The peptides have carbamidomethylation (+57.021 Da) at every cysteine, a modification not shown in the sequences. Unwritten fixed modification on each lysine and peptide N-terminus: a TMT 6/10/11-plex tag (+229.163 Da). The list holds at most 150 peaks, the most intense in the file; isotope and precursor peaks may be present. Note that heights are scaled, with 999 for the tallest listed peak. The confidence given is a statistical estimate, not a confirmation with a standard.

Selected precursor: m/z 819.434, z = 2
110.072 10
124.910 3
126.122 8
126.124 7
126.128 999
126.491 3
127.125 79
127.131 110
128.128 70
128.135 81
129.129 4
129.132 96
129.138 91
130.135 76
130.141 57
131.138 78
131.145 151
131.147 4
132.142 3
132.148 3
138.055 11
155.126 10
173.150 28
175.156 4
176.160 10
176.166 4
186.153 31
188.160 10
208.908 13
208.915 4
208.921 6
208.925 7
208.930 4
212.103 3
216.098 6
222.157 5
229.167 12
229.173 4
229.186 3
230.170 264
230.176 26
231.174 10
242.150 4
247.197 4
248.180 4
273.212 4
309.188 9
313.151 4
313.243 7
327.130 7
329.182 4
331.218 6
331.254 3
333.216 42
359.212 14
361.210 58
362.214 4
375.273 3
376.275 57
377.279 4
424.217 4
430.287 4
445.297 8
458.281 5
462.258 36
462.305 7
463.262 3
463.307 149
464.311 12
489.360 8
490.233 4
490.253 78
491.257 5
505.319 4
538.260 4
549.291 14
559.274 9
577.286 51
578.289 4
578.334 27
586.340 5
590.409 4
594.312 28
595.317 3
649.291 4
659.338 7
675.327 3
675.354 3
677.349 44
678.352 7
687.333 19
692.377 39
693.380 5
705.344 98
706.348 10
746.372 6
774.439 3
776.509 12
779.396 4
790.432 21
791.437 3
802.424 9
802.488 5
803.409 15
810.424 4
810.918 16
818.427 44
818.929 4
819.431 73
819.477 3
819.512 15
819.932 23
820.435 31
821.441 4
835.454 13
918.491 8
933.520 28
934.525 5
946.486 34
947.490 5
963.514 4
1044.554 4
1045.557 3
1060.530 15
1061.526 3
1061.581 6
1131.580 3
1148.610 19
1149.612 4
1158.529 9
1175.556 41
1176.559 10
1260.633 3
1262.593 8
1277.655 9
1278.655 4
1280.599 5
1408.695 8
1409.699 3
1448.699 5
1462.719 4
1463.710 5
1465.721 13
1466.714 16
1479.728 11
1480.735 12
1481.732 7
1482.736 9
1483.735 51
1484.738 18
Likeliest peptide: MESQLQNDSK
Match confidence: 99%
Modified residues: only the fixed ones; Calculated mass: 1636.8496 Da; Bond coverage: 8 of 9; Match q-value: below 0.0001; Taxon: Homo sapiens; Precursor neutral mass: 1636.853 Da; Order not shown by the fragments: L5-Q6
Peak annotations: reporter ion (126.128), tag ion (230.170), reporter ion (131.145), y(2) (463.307), reporter ion (127.131), b(4) (705.344), reporter ion (129.132), reporter ion (129.138), reporter ion (128.135), reporter ion (127.125), reporter ion (131.138), b(2) (490.253), reporter ion (130.135), precursor++ (819.431), reporter ion (128.128), b(1) (361.210), reporter ion (130.141), y(1) (376.275), b(3) (577.286), a(4) (677.349), a(1) (333.216), b(8) (1175.556), y(4) (692.377), a(2) (462.258), b(6) (946.486), precursor++ M+2 (820.435), y(6) (933.520), y(3) (578.334), precursor++ M+1 (819.932), y(8) (1148.610), b(4)-H2O (687.333), precursor-NH3++ (810.918), y(5)-NH3 (803.409), b(7) (1060.530), a(3) (549.291), y(2) M+1 (464.311), b(8) M+1 (1176.559), tag ion M+1 (231.174), b(4) M+1 (706.348), b(8)-NH3 (1158.529), y(9) (1277.655), y(5)-H2O (802.424), b(3)-H2O (559.274), a(6) (918.491), reporter ion (126.122), y(2)-H2O (445.297), b(9) (1262.593), reporter ion (126.124), a(4) M+1 (678.352), y(7) (1061.581), internal SQ (216.098), y(6) M+1 (934.525), b(6) M+1 (947.490), y(4) M+1 (693.380), b(2) M+1 (491.257), b(1) M+1 (362.214), reporter ion (129.129), b(3) M+1 (578.289), y(9) M+1 (1278.655), y(7)-NH3 (1044.554), precursor-H2O++ (810.424), y(8) M+1 (1149.612), reporter ion (131.147), internal SQL (329.182), y(1) M+1 (377.279), internal QL (242.150), y(4)-NH3 (675.354), y(9)-NH3 (1260.633), b(7) M+1 (1061.526), y(7)-NH3 M+1 (1045.557), y(8)-NH3 (1131.580), a(2) M+1 (463.262), reporter ion M+1 (132.148), reporter ion M+1 (132.142)

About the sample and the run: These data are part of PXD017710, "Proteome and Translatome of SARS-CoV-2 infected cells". The biological source of the sample is Homo sapiens. Sample conditions: run type: fraction series; material: cells; fraction: 3. The peptides come from proteins digested with trypsin. Note that the data were acquired on Q Exactive HF with HCD fragmentation.